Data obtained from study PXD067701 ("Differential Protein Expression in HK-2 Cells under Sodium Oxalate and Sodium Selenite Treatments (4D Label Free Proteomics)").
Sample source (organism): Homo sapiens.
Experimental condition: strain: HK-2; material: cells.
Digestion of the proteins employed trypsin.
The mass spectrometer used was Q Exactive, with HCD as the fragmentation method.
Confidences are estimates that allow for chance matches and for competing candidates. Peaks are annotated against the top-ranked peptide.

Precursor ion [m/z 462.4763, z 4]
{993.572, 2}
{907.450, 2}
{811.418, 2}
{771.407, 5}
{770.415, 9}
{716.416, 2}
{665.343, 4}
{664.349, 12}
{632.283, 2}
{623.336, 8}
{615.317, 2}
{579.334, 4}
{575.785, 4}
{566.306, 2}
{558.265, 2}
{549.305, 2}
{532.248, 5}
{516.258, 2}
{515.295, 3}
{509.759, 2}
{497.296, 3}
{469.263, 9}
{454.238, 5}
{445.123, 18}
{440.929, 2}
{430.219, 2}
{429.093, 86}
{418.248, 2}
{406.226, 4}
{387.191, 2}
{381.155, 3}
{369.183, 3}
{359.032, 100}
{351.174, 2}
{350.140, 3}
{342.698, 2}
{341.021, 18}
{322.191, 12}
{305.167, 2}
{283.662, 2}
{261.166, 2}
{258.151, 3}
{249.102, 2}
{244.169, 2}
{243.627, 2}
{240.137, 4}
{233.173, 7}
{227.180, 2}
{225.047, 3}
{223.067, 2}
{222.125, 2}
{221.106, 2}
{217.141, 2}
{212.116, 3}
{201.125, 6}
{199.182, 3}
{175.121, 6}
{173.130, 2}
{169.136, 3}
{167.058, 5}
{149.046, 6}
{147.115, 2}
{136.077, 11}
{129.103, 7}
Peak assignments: 175.121 [y1], 322.191 [y2], 469.263 [y3], 566.306 [y4], 283.662 [y4²⁺], 623.336 [y5], 770.415 [y6], 454.238 [y7²⁺], 575.785 [y9²⁺], 258.151 [b2], 387.191 [b3], 558.265 [b13³⁺], 305.167 [y2-NH3], 509.759 [y8-NH3²⁺], 240.137 [b2-H2O], 369.183 [b3-H2O], 532.248 [b4-H2O], 632.283 [b10-H2O²⁺], 136.077 [immonium Y]
Putative IDs:
1) EKEYFDQHFGPFFR, almost certain
Mods: none; Chemical formula: C89H115N21O23; Calculated mass: 1845.8475 Da; Error: +15.5 ppm; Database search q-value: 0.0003; Organism: Homo sapiens; Specificity: one end was not made by the enzyme